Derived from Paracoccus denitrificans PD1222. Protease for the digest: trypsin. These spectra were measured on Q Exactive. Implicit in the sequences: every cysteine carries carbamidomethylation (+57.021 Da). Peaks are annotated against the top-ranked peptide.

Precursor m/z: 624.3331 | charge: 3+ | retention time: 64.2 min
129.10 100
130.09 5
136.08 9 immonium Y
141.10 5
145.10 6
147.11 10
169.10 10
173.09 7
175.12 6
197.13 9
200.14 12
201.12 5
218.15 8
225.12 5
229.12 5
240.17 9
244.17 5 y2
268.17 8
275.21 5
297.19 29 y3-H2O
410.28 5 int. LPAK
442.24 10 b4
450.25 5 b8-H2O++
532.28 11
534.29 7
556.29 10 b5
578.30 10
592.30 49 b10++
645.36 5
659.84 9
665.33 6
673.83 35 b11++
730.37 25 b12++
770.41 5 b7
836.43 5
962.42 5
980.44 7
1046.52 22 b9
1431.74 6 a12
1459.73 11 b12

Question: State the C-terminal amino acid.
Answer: Proline, written P.

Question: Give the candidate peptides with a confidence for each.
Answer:
- RVADNITFEHYLPAKP 99%

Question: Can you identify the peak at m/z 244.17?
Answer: The identity of the m/z 244.17 peak is y2: the last 2 residues (KP), charge 1+.

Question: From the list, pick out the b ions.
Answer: b4, b5, b7, b9, b10, b11 and b12.

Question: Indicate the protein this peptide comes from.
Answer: Glycerophosphoryl diester phosphodiesterase (Pden_2735, A1B5M5), residues 236 to 251.